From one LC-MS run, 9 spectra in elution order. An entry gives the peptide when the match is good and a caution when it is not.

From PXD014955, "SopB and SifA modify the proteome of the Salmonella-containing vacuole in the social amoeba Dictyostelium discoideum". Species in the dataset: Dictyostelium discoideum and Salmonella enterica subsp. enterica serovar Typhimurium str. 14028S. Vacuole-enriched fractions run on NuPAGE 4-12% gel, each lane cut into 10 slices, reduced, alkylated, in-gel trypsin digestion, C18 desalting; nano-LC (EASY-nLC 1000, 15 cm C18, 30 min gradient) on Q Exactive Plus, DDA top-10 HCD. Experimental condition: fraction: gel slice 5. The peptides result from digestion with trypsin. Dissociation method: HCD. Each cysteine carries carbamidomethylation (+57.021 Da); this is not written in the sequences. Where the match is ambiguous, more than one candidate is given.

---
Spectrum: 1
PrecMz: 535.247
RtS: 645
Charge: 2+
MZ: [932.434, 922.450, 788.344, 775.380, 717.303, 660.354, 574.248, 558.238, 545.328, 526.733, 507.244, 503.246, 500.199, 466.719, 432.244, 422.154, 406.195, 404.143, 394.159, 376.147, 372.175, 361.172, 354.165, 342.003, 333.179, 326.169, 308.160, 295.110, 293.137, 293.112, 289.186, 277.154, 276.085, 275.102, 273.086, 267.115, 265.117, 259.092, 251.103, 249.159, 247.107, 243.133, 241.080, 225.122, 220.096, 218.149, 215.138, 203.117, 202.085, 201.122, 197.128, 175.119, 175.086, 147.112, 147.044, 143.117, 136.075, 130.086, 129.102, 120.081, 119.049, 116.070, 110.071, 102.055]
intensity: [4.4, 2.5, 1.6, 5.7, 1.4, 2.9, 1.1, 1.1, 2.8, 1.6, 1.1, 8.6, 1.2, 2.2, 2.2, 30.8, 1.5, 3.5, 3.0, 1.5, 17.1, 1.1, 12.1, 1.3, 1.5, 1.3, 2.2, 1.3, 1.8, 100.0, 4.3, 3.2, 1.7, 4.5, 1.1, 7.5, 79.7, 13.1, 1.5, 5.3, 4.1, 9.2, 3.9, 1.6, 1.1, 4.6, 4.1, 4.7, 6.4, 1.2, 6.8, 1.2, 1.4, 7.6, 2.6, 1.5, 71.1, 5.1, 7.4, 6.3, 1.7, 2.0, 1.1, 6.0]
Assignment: M[Oxidation]FDDLE[Methyl]AAK
Estimated probability: 0.40
Matched peaks: {"147.112": "y1", "218.149": "y2", "289.186": "y3", "432.244": "y4", "545.328": "y5", "660.354": "y6", "775.380": "y7", "922.450": "y8", "295.110": "b2", "129.102": "y1-18", "130.086": "y1-17", "201.122": "y2-17", "574.248": "b5-64", "717.303": "b6-64", "788.344": "b7-64", "267.115": "a2", "503.246": "precursor-64^2", "526.733": "precursor-17^2", "120.081": "imm F"}

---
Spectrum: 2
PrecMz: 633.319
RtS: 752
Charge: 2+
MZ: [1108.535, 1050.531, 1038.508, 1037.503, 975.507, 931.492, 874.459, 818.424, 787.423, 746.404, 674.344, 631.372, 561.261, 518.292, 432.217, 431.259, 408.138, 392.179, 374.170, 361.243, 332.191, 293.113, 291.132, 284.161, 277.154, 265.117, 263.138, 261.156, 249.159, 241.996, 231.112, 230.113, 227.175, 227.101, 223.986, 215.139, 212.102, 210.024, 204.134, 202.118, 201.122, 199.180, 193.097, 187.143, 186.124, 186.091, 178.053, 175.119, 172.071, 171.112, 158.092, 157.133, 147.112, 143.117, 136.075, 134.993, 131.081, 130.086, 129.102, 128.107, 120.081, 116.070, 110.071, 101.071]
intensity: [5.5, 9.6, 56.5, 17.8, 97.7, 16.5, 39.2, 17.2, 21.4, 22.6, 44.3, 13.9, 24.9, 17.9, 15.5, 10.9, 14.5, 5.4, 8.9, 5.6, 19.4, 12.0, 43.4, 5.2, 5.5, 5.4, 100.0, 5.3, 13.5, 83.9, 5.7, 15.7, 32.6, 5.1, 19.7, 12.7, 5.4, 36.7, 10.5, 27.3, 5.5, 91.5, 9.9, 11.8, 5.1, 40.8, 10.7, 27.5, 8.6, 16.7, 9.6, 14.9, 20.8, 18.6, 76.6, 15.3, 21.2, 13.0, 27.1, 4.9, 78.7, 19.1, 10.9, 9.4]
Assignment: FE[Methyl]TSLIEQER
Estimated probability: 0.90
Matched peaks: {"175.119": "y1", "432.217": "y3", "561.261": "y4", "674.344": "y5", "787.423": "y6", "874.459": "y7", "975.507": "y8", "291.132": "b2", "392.179": "b3", "158.092": "y1-17", "374.170": "b3-18", "263.138": "a2", "101.071": "imm Q", "120.081": "imm F"}

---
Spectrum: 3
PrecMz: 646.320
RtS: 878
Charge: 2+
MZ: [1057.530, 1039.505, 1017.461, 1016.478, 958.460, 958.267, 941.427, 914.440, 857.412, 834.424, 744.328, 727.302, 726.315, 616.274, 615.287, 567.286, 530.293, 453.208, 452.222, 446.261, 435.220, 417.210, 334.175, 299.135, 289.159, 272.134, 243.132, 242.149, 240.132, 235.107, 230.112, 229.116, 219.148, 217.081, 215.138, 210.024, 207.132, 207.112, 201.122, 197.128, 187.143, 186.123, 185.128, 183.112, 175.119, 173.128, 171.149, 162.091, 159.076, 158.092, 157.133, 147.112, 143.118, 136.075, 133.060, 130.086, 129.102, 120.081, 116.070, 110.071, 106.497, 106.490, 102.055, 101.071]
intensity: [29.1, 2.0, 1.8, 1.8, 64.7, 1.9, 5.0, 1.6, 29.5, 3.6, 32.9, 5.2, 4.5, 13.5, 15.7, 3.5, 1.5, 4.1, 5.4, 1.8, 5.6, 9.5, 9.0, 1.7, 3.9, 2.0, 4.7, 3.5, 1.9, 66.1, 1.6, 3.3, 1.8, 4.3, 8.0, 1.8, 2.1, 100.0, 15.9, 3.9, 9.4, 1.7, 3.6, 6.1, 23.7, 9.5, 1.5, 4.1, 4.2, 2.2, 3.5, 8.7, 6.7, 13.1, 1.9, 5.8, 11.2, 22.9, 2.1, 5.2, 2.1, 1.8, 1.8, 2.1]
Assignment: SFVTLQ[Deamidated]YYNR
Estimated probability: 0.85
Lower-ranked matches: SFVTLQYYN[Deamidated]R - 0.05
These differ only in where the modification sits.
Matched peaks (best match): {"175.119": "y1", "289.159": "y2", "452.222": "y3", "615.287": "y4", "744.328": "y5", "857.412": "y6", "958.460": "y7", "1057.530": "y8", "235.107": "b2", "334.175": "b3", "435.220": "b4", "158.092": "y1-17", "272.134": "y2-17", "727.302": "y5-17", "941.427": "y7-17", "417.210": "b4-18", "530.293": "b5-18", "207.112": "a2", "173.128": "int(VT-28)", "183.112": "int(VT-18)", "187.143": "int(TL-28)", "197.128": "int(TL-18)", "201.122": "int(VT)", "215.138": "int(TL)", "243.132": "int(LQ[Deamidated])", "120.081": "imm F", "136.075": "imm Y"}

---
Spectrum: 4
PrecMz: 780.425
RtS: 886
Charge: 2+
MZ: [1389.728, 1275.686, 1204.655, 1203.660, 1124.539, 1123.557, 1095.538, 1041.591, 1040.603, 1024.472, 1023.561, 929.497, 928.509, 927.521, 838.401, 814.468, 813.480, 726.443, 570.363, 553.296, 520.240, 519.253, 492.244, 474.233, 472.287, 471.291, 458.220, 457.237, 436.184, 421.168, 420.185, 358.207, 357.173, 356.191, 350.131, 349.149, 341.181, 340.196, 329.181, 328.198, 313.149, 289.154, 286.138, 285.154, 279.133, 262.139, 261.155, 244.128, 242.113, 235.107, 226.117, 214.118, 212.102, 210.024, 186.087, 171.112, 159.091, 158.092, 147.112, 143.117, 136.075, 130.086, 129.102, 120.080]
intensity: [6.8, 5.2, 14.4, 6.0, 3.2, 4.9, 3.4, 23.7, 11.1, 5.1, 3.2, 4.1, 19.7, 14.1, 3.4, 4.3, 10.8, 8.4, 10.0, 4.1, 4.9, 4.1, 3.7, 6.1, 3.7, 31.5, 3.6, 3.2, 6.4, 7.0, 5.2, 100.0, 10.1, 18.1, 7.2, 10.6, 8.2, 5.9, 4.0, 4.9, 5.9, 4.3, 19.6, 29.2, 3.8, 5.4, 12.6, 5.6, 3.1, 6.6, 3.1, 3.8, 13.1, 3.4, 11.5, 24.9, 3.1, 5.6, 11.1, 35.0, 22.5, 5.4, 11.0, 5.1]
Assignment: AVNAYLN[Deamidated]SGVVLPNK
Estimated probability: 0.95
Matched peaks: {"147.112": "y1", "261.155": "y2", "358.207": "y3", "471.291": "y4", "570.363": "y5", "726.443": "y7", "813.480": "y8", "928.509": "y9", "1041.591": "y10", "1204.655": "y11", "1275.686": "y12", "1389.728": "y13", "171.112": "b2", "285.154": "b3", "356.191": "b4", "519.253": "b5", "129.102": "y1-18", "130.086": "y1-17", "244.128": "y2-17", "340.196": "y3-18", "341.181": "y3-17", "143.117": "a2", "328.198": "a4", "158.092": "int(NA-28)", "186.087": "int(NA)", "212.102": "int(PN)", "214.118": "int(VN)", "235.107": "int(AY)", "349.149": "int(NAY)", "136.075": "imm Y"}

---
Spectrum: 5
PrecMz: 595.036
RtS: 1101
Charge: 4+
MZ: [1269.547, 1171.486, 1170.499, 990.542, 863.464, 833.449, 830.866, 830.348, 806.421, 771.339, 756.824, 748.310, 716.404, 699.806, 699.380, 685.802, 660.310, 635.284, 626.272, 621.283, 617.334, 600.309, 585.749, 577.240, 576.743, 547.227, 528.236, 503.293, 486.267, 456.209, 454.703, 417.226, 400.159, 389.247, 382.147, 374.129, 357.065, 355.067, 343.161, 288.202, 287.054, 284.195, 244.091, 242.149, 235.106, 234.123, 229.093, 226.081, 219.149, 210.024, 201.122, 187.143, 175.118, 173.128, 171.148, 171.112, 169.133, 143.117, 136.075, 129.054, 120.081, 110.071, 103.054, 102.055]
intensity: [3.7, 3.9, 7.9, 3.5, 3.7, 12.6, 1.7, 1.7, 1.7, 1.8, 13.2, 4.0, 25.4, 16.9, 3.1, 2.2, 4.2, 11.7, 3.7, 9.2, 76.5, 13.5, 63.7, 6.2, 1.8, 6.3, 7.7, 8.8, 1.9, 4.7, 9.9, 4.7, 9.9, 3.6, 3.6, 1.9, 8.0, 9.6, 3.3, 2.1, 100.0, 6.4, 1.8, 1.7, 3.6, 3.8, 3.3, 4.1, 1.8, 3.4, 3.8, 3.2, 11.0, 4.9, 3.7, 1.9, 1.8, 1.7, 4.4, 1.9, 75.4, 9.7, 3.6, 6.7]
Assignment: DFHFLHNSGDVENFVNNTLR as its M+2 isotope
Estimated probability: 0.99
Matched peaks: {"175.118": "y1", "288.202": "y2", "389.247": "y3", "503.293": "y4", "617.334": "y5", "716.404": "y6", "863.464": "y7", "400.159": "b3", "547.227": "b4", "660.310": "b5", "456.209": "b7^2", "528.236": "b9^2", "1170.499": "b10", "585.749": "b10^2", "1269.547": "b11", "635.284": "b11^2", "699.806": "b12^2", "756.824": "b13^2", "486.267": "y4-17", "600.309": "y5-17", "699.380": "y6-17", "382.147": "b3-18", "576.743": "b10-18^2", "577.240": "b10-17^2", "626.272": "b11-18^2", "748.310": "b13-17^2", "235.106": "a2", "226.081": "int(EN-18)", "229.093": "int(NN)", "244.091": "int(EN)", "343.161": "int(VEN)", "374.129": "int(NSGD)", "102.055": "imm E", "110.071": "imm H", "120.081": "imm F"}

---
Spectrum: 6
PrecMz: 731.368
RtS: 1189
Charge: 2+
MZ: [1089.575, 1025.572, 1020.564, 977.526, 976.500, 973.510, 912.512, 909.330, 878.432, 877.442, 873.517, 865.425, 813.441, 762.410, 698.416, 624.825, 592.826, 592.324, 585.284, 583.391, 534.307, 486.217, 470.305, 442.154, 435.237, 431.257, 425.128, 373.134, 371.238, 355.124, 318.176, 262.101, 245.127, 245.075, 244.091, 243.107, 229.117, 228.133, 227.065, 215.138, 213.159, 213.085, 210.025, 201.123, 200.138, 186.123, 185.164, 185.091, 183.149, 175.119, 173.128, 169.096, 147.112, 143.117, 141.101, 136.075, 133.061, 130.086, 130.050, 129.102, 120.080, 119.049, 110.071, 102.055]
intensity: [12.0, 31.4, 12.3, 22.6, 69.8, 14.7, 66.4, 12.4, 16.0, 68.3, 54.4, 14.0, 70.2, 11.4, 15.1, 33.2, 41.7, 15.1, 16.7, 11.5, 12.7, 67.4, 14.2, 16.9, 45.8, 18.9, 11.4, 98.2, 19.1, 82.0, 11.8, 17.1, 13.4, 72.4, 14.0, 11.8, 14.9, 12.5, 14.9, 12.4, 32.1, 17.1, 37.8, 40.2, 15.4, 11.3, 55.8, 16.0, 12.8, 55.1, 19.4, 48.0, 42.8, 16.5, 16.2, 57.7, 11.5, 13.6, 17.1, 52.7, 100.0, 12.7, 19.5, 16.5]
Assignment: [Formyl]-SEQLVDDIVIM[Oxidation]R
Estimated probability: 0.60
Lower-ranked matches: S[Formyl]EQLVDDIVIM[Oxidation]R - 0.25
These differ only in where the modification sits.
Matched peaks (best match): {"175.119": "y1", "435.237": "y3", "534.307": "y4", "762.410": "y6", "877.442": "y7", "976.500": "y8", "245.075": "b2", "373.134": "b3", "486.217": "b4", "585.284": "b5", "371.238": "y3-64", "470.305": "y4-64", "583.391": "y5-64", "698.416": "y6-64", "813.441": "y7-64", "912.512": "y8-64", "227.065": "b2-18", "355.124": "b3-18", "102.055": "imm E"}

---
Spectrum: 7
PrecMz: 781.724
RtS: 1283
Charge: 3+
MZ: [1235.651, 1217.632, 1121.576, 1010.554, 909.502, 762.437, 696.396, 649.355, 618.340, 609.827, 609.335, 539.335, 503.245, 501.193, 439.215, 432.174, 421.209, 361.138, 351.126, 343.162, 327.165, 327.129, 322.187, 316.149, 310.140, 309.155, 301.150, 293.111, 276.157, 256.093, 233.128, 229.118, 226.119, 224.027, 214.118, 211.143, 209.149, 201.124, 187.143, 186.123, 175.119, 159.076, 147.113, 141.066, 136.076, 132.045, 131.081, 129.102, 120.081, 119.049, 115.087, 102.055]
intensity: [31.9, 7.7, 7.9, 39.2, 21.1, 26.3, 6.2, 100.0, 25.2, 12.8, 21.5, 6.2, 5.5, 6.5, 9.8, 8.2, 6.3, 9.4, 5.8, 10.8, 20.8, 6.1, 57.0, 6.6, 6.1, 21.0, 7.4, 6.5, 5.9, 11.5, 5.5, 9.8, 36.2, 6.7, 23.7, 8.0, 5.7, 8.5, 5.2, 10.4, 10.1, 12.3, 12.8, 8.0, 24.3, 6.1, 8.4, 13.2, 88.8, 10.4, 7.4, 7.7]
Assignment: GTDSASVNVEFPQTFLPLYEK as its M+1 isotope
Estimated probability: 0.99
Matched peaks: {"147.113": "y1", "276.157": "y2", "439.215": "y3", "649.355": "y5", "762.437": "y6", "909.502": "y7", "1010.554": "y8", "1235.651": "y10", "618.340": "y10^2", "159.076": "b2", "361.138": "b4", "432.174": "b5", "129.102": "y1-18", "421.209": "y3-18", "1121.576": "y9-17", "609.335": "y10-18^2", "609.827": "y10-17^2", "141.066": "b2-18", "256.093": "b3-18", "501.193": "b6-18", "131.081": "a2", "186.123": "int(VN-28)", "201.124": "int(VE-28)", "211.143": "int(LP)", "214.118": "int(VN)", "226.119": "int(PQ)", "229.118": "int(VE)", "293.111": "int(YE)", "301.150": "int(SVN)", "309.155": "int(PQT-18)", "327.165": "int(PQT)", "343.162": "int(NVE)", "102.055": "imm E", "120.081": "imm F", "136.076": "imm Y"}

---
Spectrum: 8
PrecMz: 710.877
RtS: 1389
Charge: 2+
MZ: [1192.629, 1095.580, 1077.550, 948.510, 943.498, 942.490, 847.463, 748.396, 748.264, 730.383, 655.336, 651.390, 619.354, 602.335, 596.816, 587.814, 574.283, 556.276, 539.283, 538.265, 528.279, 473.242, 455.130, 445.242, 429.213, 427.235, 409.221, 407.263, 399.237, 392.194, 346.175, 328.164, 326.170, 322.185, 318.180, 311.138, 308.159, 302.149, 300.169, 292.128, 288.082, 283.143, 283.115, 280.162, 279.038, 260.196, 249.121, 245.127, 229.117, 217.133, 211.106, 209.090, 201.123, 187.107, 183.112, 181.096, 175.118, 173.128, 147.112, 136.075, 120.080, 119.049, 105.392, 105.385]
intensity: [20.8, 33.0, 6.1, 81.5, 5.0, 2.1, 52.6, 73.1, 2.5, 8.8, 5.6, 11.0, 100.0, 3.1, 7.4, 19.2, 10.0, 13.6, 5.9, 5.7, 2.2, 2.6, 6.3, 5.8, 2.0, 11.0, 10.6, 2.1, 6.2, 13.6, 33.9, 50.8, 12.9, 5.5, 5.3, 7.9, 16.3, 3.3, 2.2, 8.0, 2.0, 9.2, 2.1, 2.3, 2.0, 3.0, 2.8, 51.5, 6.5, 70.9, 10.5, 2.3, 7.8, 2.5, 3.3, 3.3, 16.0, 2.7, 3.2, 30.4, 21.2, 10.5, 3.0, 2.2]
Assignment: [Formyl]-VTPFTVEPISFR
Estimated probability: 0.85
Matched peaks: {"175.118": "y1", "322.185": "y2", "409.221": "y3", "619.354": "y5", "748.396": "y6", "847.463": "y7", "948.510": "y8", "1095.580": "y9", "1192.629": "y10", "596.816": "y10^2", "229.117": "b2", "326.170": "b3", "473.242": "b4", "574.283": "b5", "392.194": "y3-17", "730.383": "y6-18", "539.283": "y9-18^2", "587.814": "y10-18^2", "211.106": "b2-18", "308.159": "b3-18", "556.276": "b5-18", "655.336": "b6-18", "201.123": "a2", "445.242": "a4", "217.133": "int(PF-28)", "245.127": "int(PF)", "249.121": "int(FT)", "328.164": "int(TPF-18)", "346.175": "int(TPF)", "120.080": "imm F"}

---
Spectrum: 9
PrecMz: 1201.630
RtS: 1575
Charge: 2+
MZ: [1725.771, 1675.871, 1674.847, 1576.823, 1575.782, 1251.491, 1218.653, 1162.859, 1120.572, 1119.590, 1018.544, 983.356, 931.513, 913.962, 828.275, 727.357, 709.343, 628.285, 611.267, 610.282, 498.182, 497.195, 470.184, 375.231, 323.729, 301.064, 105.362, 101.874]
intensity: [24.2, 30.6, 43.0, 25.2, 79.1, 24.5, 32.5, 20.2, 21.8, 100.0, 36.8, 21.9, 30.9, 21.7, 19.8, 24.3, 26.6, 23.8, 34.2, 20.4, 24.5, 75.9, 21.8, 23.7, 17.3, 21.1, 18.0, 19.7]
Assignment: EGDNVLVVEDLVTSGASVLETVR as its M+1 isotope
Estimated probability: 0.90
Matched peaks: {"375.231": "y3", "931.513": "y9", "1018.544": "y10", "1119.590": "y11", "1218.653": "y12", "628.285": "b6", "727.357": "b7", "497.195": "b5-18", "498.182": "b5-17", "610.282": "b6-18", "611.267": "b6-17", "709.343": "b7-18"}